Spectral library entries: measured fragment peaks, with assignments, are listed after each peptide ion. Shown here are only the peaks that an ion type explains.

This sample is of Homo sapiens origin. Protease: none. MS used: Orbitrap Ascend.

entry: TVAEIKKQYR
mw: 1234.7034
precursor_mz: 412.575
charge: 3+
MZ: [1035.596, 173.129, 835.516, 722.430, 594.336, 257.197, 466.241, 567.835, 964.557, 173.093, 473.779, 201.087, 175.119, 201.124, 242.186, 297.673, 289.159, 577.306, 509.787, 345.868, 136.076]
i: [9999, 4011, 2690, 2600, 2334, 1350, 759, 649, 596, 578, 578, 531, 431, 420, 261, 219, 186, 154, 124, 122, 105]
ion: ["y8", "a2", "y6", "y5", "y4", "internal KK", "y3", "y9^2+", "y7", "internal AE-CO", "y7-H2O^2+", "internal AE", "y1", "b2", "internal IK", "y4^2+", "y4-NH3^2+", "y4-NH3", "y8-NH3^2+", "y8^3+", "imm. Y"]
Probability correct: 99%

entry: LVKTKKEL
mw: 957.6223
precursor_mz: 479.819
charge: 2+
MZ: [958.630, 746.478, 845.546, 185.165, 618.382, 827.535, 728.470, 243.134, 213.160, 358.245, 389.239, 486.339, 517.333, 405.266, 442.304, 132.102, 487.285, 570.395, 698.492]
i: [9999, 6742, 2951, 2162, 1114, 1040, 550, 414, 375, 350, 333, 299, 264, 253, 135, 134, 127, 123, 119]
ion: ["parent", "y6", "y7", "a2", "y5", "b7", "y6-H2O", "y2-H2O", "b2", "internal KTK", "y3", "internal KTKK", "y4", "b7-H2O^2+", "b4", "y1", "internal TKKE", "b5", "b6"]
Probability correct: 99%

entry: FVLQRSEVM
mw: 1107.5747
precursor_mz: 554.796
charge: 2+
MZ: [862.446, 860.463, 219.149, 120.081, 959.531, 749.361, 247.145, 961.515, 150.059, 621.303, 249.127, 430.735, 832.466, 480.268, 845.421, 242.150]
i: [9999, 5120, 4631, 2703, 1899, 1847, 1087, 880, 867, 748, 368, 351, 312, 246, 226, 177]
ion: ["y7", "b7", "a2", "imm. F", "b8", "y6", "b2", "y8", "y1", "y5", "y2", "b7^2+", "a7", "b8^2+", "y7-NH3", "internal LQ"]
Probability correct: 99%

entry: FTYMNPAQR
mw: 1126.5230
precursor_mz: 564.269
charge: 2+
MZ: [879.413, 471.268, 136.076, 716.351, 585.312, 221.129, 980.454, 120.081, 175.119, 394.177, 249.124, 231.113]
i: [9999, 4796, 4494, 4462, 2328, 2110, 1882, 1559, 1199, 1119, 785, 694]
ion: ["y7", "y4", "imm. Y", "y6", "y5", "a2", "y8", "imm. F", "y1", "b3-H2O", "b2", "b2-H2O"]
Probability correct: 99%